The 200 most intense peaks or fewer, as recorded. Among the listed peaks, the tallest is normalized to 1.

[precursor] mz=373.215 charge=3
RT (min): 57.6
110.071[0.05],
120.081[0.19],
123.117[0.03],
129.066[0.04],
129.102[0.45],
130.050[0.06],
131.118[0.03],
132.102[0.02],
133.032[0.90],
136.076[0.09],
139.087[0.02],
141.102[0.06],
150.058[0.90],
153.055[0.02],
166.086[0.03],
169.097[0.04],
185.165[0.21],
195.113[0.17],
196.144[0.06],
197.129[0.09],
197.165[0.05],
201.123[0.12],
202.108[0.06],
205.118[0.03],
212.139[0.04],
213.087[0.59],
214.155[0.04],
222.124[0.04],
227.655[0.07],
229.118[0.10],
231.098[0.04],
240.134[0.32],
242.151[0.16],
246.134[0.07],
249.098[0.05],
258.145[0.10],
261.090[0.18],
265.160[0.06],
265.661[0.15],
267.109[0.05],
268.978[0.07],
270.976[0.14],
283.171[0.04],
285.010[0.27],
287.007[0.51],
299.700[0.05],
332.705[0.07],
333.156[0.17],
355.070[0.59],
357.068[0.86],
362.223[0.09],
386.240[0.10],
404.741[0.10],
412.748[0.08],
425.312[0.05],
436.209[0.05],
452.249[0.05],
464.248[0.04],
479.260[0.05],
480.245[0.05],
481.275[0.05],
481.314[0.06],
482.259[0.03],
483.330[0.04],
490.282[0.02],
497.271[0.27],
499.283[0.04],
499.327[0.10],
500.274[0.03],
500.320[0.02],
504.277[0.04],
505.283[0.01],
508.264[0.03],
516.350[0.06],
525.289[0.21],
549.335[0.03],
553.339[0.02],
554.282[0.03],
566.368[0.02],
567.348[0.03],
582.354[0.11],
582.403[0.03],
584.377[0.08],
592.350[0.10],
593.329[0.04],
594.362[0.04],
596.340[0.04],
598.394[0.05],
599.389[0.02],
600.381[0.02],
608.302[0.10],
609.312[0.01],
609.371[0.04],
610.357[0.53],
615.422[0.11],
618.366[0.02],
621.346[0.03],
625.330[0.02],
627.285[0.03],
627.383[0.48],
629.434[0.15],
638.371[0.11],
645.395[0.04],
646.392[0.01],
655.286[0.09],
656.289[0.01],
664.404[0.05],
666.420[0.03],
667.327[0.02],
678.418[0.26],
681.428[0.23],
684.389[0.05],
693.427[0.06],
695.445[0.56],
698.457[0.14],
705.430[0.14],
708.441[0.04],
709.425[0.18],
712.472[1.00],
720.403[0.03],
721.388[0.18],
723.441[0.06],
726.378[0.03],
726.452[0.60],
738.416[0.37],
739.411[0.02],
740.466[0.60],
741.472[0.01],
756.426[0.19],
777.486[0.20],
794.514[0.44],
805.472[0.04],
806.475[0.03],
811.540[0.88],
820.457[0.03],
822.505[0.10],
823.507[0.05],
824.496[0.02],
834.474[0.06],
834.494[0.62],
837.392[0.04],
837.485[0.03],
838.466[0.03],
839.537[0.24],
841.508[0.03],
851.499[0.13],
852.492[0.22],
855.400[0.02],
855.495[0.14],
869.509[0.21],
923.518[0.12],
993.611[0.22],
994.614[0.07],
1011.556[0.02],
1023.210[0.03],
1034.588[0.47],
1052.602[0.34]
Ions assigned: 712.472 a6, 150.058 y1, 811.540 a7, 740.466 b6, 610.357 b5-NH3, 627.383 b5, 240.134 b2-H2O, 839.537 b7, 261.090 y2-H2O, 499.327 b4, 258.145 b2, 386.240 b3, 822.505 b7-NH3, 362.223 b6-NH3++, 481.314 b4-H2O, 723.441 b6-NH3, 823.507 b7-NH3 iso1, 609.371 b5-H2O, 599.389 a5, 741.472 b6 iso1
Peptide: KEKLQIVEM
Confidence: 0.99
Alternative assignments: none close
Mods: none | Intensity explained: 26% | Species: Homo sapiens | Observed mass: 1116.623 Da

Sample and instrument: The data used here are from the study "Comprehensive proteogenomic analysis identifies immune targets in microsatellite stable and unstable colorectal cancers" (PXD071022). The sample is from Homo sapiens. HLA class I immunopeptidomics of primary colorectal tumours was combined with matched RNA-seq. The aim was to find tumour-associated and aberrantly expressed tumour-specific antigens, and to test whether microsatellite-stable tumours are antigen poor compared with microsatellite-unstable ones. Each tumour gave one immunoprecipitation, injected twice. Digestion enzyme: none used. The mass spectrometer used for acquisition was Orbitrap Ascend.